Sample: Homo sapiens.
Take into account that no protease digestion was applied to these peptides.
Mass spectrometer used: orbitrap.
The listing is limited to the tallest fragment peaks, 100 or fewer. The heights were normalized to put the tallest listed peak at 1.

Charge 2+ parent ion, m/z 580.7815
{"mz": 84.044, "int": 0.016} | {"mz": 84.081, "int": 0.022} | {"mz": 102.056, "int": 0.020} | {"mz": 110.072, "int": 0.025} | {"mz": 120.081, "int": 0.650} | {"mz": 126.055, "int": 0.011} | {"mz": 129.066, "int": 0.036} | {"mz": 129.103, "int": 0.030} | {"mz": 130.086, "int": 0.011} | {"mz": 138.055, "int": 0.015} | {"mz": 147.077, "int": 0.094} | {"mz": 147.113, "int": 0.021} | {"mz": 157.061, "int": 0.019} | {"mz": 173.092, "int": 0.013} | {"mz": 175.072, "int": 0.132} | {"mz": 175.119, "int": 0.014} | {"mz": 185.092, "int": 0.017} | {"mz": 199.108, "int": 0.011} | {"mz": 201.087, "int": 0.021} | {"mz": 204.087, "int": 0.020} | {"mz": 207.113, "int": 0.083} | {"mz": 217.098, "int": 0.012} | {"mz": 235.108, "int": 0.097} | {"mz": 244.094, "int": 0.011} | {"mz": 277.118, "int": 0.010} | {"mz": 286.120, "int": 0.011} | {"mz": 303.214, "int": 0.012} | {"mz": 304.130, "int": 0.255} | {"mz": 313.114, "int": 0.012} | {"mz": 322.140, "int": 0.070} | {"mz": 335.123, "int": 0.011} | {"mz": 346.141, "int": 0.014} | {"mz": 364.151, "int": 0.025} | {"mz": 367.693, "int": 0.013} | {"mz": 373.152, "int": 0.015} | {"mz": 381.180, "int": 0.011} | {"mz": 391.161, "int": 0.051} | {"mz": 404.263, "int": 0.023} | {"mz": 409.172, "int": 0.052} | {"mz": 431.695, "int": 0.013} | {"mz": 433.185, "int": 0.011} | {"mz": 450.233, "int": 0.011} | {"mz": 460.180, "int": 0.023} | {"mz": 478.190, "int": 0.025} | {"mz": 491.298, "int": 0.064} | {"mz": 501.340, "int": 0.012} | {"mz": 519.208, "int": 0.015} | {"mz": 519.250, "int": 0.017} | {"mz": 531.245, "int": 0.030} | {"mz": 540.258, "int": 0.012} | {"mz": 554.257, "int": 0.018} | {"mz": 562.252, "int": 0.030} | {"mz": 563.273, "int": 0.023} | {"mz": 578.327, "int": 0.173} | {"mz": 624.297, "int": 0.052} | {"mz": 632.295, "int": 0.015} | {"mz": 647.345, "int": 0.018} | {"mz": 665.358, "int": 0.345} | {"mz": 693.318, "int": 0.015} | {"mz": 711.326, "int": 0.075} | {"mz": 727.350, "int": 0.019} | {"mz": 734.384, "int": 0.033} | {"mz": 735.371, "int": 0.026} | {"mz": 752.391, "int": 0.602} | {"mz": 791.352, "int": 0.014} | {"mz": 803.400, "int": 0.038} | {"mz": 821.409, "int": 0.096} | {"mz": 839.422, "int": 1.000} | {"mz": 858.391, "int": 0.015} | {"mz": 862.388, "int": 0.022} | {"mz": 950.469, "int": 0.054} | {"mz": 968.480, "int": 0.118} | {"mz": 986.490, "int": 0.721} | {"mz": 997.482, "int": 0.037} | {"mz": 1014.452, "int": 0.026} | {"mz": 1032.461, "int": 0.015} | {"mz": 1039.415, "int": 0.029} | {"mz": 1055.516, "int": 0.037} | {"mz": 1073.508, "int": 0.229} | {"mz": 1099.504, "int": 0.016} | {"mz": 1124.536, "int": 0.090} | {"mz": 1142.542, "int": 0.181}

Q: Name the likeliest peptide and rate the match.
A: SSFSSSSSTRK
Assignment confidence: firm, 99%

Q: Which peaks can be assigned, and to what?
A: imm. K-17 = 84.081, imm. F = 120.081, y_1-18 = 129.103, y_1-17 = 130.086, a_2 = 147.077, y_1 = 147.113, b_2-18 = 157.061, b_2 = 175.072, int SF-28 = 207.113, int SF-18 = 217.098, int SF = 235.108, y_2 = 303.214, b_3-18 = 304.130, b_3 = 322.140, y_7-18^2 = 367.693, a_4 = 381.180, b_4-18 = 391.161, y_3 = 404.263, b_4 = 409.172, b_5-18 = 478.190, y_4 = 491.298, y_5 = 578.327, y_6-18 = 647.345, y_6 = 665.358, y_7-18 = 734.384, y_7-17 = 735.371, y_7 = 752.391, y_8-18 = 821.409, y_8 = 839.422, y_9-18 = 968.480, y_9 = 986.490, b_10 = 1014.452, y_10-18 = 1055.516

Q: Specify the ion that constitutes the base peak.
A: The ion y_8 accounts for m/z 839.422: the last 8 residues (SSSSSTRK), charge 1+.